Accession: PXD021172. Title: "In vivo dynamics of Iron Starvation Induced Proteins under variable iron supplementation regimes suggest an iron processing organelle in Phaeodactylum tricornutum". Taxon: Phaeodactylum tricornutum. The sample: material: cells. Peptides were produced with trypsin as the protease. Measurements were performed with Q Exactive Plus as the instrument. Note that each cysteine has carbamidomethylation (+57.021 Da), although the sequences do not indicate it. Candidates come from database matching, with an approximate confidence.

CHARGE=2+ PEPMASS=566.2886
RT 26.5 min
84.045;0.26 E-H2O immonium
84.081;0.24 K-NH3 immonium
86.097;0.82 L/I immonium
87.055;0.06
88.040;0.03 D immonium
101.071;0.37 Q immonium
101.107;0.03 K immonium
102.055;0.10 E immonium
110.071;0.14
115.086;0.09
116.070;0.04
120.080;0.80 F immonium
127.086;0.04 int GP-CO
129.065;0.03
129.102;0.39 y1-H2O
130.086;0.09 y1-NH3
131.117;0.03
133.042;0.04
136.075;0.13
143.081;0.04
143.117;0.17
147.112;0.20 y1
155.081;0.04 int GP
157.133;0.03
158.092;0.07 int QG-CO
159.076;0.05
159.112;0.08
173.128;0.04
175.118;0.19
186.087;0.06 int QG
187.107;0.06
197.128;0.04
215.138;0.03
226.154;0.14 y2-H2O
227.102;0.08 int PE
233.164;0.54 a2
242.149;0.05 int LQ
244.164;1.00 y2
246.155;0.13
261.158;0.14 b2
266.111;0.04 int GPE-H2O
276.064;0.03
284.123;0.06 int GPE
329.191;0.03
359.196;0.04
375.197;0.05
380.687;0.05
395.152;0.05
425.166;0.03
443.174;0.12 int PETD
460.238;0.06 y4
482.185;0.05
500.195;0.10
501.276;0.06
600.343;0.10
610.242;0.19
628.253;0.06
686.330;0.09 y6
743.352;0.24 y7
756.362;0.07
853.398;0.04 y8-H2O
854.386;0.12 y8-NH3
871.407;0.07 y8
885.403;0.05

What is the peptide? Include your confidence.
#1 FLQGPETDPK, probability 0.99

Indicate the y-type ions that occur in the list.
y1, y2, y4, y6, y7 and y8.

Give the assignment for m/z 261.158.
The peak at m/z 261.158 belongs to b2, i.e. the first 2 residues (FL), charge 1+.